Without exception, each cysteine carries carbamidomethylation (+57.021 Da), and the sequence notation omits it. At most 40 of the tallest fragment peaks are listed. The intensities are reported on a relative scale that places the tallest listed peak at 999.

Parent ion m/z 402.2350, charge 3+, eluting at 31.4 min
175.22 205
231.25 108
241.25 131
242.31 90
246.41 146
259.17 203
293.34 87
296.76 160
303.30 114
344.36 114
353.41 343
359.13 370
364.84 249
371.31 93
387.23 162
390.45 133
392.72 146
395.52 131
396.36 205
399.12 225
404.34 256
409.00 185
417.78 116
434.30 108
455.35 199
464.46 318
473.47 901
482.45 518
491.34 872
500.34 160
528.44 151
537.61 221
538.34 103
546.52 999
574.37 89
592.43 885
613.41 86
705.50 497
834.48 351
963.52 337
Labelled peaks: y1+ 175.22 | y2+ 303.30 | y3+ 404.34 | y4+ 491.34 | y4++ 246.41 | y5+ 592.43 | y5++ 296.76 | y6+ 705.50 | y6++ 353.41 | y7+ 834.48 | y7++ 417.78 | y8+ 963.52 | y8++ 482.45 | y9++ 546.52 | y9+++ 364.84 | b3+ 371.31 | b4+ 500.34 | b5+ 613.41 | y5-H2O+ 574.37 | y7-H2O++ 409.00 | y6-H2O++ or b9+++ 344.36 | precursor-H2O+++ 396.36
Match: LKEELTSTKR - high
Modified residues: none
Elemental formula: C51H93N15O18
Monoisotopic mass: 1203.6823 Da
Precursor mass error: +0.7 ppm

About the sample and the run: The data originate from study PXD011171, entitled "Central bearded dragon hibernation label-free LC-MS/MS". Species of origin: Pogona vitticeps. Protein cleavage by trypsin. Acquisition was done on Orbitrap Fusion Lumos. Low-resolution MS/MS; allow 0.5 m/z on fragment masses.